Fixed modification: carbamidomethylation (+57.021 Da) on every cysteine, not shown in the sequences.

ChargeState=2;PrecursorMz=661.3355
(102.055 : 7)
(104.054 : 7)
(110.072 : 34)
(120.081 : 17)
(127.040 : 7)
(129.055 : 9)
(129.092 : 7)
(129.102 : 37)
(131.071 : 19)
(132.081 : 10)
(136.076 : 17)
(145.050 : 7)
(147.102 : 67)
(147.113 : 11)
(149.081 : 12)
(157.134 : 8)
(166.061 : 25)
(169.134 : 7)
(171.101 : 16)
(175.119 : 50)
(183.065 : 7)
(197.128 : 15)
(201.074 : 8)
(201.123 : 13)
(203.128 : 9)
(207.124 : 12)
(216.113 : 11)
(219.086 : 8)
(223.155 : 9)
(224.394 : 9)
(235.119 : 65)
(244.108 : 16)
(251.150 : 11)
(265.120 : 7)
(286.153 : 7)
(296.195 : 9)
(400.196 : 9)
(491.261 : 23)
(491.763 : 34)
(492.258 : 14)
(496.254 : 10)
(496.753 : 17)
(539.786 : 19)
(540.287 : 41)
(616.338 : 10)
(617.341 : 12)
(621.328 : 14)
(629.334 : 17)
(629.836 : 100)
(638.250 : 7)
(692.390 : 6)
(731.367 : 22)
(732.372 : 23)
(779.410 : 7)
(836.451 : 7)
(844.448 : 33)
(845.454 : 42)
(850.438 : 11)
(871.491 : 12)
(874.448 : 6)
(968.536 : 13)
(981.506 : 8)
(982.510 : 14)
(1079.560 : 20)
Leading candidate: GWPHLDLEAQR 99%
Modified residues: none
Elemental formula: C59H88N18O17
Calculated mass: 1320.6575 Da
Bond coverage: 6 of 10
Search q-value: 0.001
Protein: Uncharacterized protein (CHLRE_16g654800v5, A0A2K3CT47)
Residues: 1781-1791
Labelled peaks: 175.119 y1, 110.072 immonium H, 844.448 y7, 491.261 y8++, 731.367 y6, 539.786 y9++, 244.108 b2, 216.113 a2, 616.338 y5, 981.506 y8, 102.055 immonium E, 286.153 y2-NH3

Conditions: The sample analysed here came from Chlamydomonas reinhardtii. The protease here was trypsin. Tandem mass spectra were obtained on Q Exactive HF by means of HCD fragmentation.